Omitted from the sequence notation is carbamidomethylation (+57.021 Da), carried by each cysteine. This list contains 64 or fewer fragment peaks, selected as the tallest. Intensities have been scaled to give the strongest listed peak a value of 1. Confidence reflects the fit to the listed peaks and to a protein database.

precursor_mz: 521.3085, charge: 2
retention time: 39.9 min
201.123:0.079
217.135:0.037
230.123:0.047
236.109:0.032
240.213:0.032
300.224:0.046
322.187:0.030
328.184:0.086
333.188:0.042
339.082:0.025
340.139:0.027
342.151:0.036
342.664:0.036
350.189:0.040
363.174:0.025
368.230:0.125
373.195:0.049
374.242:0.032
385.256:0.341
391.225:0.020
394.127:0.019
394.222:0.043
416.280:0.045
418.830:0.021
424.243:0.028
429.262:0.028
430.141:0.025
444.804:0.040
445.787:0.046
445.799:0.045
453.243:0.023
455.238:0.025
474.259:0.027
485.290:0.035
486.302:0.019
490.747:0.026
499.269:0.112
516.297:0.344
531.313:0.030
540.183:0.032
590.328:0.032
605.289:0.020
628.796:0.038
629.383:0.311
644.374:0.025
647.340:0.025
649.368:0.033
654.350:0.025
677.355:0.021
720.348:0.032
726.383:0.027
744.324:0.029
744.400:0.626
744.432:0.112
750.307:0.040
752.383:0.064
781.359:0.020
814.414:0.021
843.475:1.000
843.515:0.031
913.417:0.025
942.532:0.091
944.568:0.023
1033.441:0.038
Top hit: VVVDLMPLR, very high, 99%
Modified residues: none; Elemental formula: C47H84N12O12S; Explained intensity: 62%; Cleavages seen: 6 of 8; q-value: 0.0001; Source protein: Trans-feruloyl-CoA hydratase (CCNA_02484, A0A0H3C972); Measured neutral mass: 1040.602 Da; Stretches of unproven order: P7-R9
Labelled peaks: 328.18 internal-VDL; 368.23 y3-NH3; 385.26 y3; 499.27 y4-NH3; 516.30 y4; 629.38 y5; 726.38 y6-H2O; 744.40 y6; 843.48 y7; 942.53 y8

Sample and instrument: The specimen is from Caulobacter vibrioides NA1000. The sample: strain: NA1000; material: whole cells. Enzymatic digestion was performed using trypsin. The instrument was timsTOF Pro.